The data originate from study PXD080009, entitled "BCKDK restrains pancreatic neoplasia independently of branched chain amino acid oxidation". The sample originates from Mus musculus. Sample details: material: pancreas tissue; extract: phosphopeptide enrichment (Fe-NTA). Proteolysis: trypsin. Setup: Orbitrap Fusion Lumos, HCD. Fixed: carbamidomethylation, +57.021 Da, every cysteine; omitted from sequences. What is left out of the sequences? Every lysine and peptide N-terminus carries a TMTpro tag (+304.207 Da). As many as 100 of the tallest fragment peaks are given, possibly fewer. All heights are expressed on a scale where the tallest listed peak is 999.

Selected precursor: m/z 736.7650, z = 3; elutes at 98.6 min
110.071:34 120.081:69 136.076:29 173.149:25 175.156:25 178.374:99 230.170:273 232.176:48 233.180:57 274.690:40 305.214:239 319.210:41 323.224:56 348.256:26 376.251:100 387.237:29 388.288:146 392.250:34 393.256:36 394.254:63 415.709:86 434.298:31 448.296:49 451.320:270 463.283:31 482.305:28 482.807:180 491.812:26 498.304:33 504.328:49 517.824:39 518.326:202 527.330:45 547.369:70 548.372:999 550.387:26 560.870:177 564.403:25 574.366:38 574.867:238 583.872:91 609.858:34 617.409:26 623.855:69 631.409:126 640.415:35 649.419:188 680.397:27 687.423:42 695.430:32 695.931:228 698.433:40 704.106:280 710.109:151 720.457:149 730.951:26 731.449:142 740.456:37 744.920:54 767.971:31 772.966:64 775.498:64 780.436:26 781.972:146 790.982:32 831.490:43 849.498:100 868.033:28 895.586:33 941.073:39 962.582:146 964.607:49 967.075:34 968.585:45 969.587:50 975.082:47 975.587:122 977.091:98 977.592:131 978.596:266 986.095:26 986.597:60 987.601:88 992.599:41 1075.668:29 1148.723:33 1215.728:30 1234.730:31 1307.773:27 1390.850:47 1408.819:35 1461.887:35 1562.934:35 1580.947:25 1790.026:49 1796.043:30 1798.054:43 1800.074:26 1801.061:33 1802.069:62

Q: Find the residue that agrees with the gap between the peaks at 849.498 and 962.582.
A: The gap comes to 113.084. The residue that fits is leucine or isoleucine (L/I), residue mass 113.084.

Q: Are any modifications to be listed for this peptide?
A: Yes. On the peptide: phosphorylation on S4.

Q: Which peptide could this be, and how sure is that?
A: ASKS(ph)AILEATPK
Confidence: secure

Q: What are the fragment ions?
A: 274.690 -> y2++ | 305.214 -> intact tag | 348.256 -> a1 | 376.251 -> b1 | 434.298 -> y1-NH3 | 448.296 -> b3++ | 451.320 -> y1 | 463.283 -> b2 | 482.807 -> b4-H3PO4++ | 518.326 -> b5-H3PO4++ | 548.372 -> y2 | 574.867 -> b6-H3PO4++ | 623.855 -> b6++ | 631.409 -> y3-H2O | 649.419 -> y3 | 680.397 -> b7++ | 695.931 -> b8-H3PO4++ | 704.106 -> prec-H3PO4+++ | 720.457 -> y4 | 731.449 -> b9-H3PO4++ | 744.920 -> b8++ | 780.436 -> b9++ | 781.972 -> b10-H3PO4++ | 831.490 -> y5-H2O | 849.498 -> y5 | 868.033 -> y11-H3PO4++ | 895.586 -> b3 | 962.582 -> y6 | 964.607 -> b4-H3PO4 | 1075.668 -> y7 | 1148.723 -> b6-H3PO4 | 1215.728 -> y9-H3PO4 | 1390.850 -> b8-H3PO4 | 1461.887 -> b9-H3PO4 | 1562.934 -> b10-H3PO4

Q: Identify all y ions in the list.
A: y1, y2, y3, y4, y5, y6 and y7.

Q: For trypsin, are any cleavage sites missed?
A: The enzyme failed to cut after K3, giving a count of 1.

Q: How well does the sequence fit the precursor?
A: The theoretical value, m/z 736.7656, yields a relative error of -0.7 ppm.

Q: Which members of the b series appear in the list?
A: b1, b2, b3, b6, b7, b8 and b9.